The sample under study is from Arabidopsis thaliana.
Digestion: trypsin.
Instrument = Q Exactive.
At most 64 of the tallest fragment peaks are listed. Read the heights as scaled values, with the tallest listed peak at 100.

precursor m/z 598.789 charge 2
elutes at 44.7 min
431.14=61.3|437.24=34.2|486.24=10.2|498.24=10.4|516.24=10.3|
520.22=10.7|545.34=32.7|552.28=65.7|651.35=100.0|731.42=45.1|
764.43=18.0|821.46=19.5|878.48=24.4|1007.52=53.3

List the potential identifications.
(ac)-M(ox)EFWGIEVK
Certainty: 0.99
Other possibilities: nothing close

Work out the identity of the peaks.
internal EFWG: 520.22
y5: 545.34
y6: 731.42
y7: 878.48
y8: 1007.52

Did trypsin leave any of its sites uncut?
Count: 0.

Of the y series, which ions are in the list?
y5, y6, y7 and y8.

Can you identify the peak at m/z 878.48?
It is y7 at m/z 878.48: the last 7 residues (FWGIEVK), charge 1+.

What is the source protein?
Histone deacetylase HDT1 (HDT1, Q9FVE6), residues 1 to 9 (other genes whose proteins hold it: 4).